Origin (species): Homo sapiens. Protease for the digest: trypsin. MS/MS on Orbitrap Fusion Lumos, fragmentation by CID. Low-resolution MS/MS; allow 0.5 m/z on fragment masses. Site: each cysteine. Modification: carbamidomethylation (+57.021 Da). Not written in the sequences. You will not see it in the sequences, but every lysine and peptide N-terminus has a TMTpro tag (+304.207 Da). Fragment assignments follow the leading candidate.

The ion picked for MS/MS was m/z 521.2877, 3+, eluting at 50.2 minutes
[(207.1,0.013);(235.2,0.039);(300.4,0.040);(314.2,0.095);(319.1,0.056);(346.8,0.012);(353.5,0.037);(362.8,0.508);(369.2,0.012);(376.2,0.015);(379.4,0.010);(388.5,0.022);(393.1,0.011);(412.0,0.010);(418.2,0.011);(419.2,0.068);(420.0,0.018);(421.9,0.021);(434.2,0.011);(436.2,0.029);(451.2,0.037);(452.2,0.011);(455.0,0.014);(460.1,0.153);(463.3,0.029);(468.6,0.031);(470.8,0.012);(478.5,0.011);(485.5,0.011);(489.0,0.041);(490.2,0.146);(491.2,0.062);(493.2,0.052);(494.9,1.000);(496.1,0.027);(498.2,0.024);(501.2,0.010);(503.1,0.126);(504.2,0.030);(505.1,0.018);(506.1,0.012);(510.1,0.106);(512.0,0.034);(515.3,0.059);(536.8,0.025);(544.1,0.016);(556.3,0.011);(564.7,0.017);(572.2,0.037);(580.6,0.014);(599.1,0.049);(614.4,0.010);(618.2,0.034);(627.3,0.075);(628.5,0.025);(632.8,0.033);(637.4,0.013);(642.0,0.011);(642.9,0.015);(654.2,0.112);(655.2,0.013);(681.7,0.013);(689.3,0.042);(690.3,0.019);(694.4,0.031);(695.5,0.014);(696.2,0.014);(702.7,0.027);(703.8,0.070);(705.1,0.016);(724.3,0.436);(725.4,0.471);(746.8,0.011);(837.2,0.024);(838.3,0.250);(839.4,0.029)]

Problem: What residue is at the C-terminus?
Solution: Arginine, i.e. R.

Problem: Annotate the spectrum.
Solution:
y4	490.2
y5 +H	627.3
y5(2+)	314.2
y6 +P	724.3
y6(2+)	362.8
b3 +EGY	654.2
b4 +A	725.4
b5 +L	838.3
b10(2+)	694.4
a2	463.3
b3 13C	655.2
b5 13C	839.4

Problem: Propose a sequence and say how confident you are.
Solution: EGYALPHAIMR (99%)

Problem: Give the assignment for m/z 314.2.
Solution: The ion y5(2+) gives the peak at m/z 314.2; it corresponds to the last 5 residues (HAIMR), charge 2+.

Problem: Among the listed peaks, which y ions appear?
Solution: y4, y5 and y6.

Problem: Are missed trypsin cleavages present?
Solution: No, none.

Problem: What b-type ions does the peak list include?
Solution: b3, b4, b5 and b10.